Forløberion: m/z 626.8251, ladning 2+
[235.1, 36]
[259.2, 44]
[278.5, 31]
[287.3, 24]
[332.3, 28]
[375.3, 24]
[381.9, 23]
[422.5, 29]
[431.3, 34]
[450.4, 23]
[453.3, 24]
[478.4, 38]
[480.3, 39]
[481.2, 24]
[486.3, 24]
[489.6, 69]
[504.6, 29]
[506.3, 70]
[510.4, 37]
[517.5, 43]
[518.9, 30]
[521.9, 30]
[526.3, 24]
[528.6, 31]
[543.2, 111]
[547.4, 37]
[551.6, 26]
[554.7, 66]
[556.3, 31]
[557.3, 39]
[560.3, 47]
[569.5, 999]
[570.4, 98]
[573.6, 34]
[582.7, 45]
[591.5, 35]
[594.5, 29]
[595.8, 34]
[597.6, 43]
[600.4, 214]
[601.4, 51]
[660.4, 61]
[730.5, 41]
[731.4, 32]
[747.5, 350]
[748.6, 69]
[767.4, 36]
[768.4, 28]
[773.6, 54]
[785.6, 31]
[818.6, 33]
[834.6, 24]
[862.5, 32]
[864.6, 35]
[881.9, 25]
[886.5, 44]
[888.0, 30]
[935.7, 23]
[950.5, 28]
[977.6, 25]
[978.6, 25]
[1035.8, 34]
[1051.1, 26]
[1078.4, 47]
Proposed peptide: DSFRFGGPLTR
Estimated confidence: 99%
Mods: none | Elemental formula: C56H85N17O16 | Calculated monoisotopic mass: 1251.6360 Da | Intensity explained: 55% | Bond coverage: 8 of 10 | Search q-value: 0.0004 | Observed mass: 1251.636 Da
Explained peaks:
- 259.2: y2-17
- 486.3: y4
- 506.3: b4
- 543.2: y5
- 569.5: y10(2+)
- 600.4: y6
- 601.4: y6 isotope
- 747.5: y7
- 748.6: y7 isotope
- 767.4: b7
- 864.6: b8
- 886.5: y8-17
- 977.6: b9
- 1078.4: b10

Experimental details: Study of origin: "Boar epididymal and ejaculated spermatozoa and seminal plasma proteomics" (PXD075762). Derived from Sus scrofa domesticus. Experimental condition: strain: Pietrain; material: epididymal spermatozoa; health: mature fertile; fraction: gel band 16; extract: SDS extraction, SDS-PAGE in-gel tryptic digest. The digest was prepared with trypsin. Mass spectrometer: LTQ Orbitrap Velos. Fragmentation method: CID. Fragment tolerance: 0.5 m/z.